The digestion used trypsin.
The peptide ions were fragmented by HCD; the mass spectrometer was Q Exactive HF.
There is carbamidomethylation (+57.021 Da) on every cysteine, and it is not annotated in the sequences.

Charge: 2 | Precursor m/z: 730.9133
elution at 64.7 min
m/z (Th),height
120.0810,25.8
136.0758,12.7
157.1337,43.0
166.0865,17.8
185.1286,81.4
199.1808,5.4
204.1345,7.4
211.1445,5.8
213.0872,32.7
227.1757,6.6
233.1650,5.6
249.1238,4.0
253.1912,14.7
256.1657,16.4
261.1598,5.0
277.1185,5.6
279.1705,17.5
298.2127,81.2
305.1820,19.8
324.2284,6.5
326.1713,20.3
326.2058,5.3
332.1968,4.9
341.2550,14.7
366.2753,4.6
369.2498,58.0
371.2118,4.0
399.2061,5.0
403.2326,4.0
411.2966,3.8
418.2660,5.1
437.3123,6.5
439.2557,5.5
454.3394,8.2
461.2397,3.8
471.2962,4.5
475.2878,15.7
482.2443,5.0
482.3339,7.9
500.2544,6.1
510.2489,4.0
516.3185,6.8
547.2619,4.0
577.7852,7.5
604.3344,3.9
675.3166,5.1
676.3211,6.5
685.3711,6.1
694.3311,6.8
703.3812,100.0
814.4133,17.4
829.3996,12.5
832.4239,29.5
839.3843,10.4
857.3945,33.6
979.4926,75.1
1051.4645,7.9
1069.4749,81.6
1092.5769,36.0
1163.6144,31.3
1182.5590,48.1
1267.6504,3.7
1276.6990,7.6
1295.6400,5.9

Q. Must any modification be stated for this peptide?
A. The answer is no.

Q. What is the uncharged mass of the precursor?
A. That works out to 1459.812 Da: (m/z − 1.00728) × 2.

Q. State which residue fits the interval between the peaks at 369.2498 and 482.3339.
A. The difference is 113.0841, which corresponds to leucine or isoleucine (L/I), residue mass 113.0841.

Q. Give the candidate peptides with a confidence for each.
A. ALLALFEPMGLTGK, probability 99%

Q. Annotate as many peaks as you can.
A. 120.0810 -> Imm-F; 157.1337 -> a2; 185.1286 -> b2; 199.1808 -> internal LL-CO; 204.1345 -> y2; 227.1757 -> internal LL; 233.1650 -> internal LF-CO; 249.1238 -> internal FE-CO; 261.1598 -> internal LF; 277.1185 -> internal FE; 298.2127 -> b3; 305.1820 -> y3; 332.1968 -> internal ALF; 341.2550 -> a4; 369.2498 -> b4; 399.2061 -> internal PMGL; 411.2966 -> internal LLAL; 418.2660 -> y4; 454.3394 -> a5; 461.2397 -> internal ALFE; 475.2878 -> y5; 482.3339 -> b5; 500.2544 -> internal PMGLT; 685.3711 -> y7-H2O; 703.3812 -> y7; 814.4133 -> y8-H2O; 832.4239 -> y8; 979.4926 -> y9; 1092.5769 -> y10; 1163.6144 -> y11; 1276.6990 -> y12

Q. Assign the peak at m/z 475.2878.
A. m/z 475.2878, ion y5, the last 5 residues (GLTGK), charge 1+.